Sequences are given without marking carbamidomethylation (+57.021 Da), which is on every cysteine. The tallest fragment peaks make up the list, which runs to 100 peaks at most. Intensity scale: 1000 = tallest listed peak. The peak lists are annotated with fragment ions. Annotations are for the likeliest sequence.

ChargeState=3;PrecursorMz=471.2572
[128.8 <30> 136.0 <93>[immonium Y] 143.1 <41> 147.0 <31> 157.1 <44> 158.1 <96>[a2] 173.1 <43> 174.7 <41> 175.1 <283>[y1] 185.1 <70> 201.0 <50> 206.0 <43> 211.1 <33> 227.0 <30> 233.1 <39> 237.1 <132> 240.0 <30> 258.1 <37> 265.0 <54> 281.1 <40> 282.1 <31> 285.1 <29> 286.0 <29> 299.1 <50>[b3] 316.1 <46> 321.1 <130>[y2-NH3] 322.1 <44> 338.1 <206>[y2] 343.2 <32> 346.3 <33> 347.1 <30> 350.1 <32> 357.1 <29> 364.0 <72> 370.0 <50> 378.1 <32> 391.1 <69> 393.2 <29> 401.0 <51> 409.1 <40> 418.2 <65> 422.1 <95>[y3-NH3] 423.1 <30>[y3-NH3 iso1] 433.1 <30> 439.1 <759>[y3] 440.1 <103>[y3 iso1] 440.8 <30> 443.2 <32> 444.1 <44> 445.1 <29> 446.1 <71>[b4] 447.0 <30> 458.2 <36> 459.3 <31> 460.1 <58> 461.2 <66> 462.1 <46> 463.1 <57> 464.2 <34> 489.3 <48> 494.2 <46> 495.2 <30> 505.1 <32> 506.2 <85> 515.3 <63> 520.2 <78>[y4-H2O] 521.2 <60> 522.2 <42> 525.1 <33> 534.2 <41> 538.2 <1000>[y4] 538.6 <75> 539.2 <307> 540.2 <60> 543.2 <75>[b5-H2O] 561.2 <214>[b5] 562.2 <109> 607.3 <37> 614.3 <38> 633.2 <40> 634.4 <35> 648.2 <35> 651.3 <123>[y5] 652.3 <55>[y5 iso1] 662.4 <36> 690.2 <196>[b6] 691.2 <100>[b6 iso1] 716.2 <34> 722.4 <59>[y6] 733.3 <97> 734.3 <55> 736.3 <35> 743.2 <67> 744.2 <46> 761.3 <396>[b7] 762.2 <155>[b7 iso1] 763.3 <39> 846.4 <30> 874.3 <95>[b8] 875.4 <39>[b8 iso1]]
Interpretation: KGLFDEAIVTYR (prob. 0.99)
Mods: none | Chemical formula: C65H102N16O19 | Calculated mass: 1410.7507 Da | Mass error: -0.7 ppm | Cleavages seen: 9 of 11

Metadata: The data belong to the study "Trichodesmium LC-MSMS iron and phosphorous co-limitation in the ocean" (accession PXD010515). This sample is of Trichodesmium erythraeum IMS101 origin. Conditions of this sample: strain: IMS101. The protease used was trypsin. Spectra from Orbitrap Fusion. Low-resolution MS/MS; allow 0.5 m/z on fragment masses.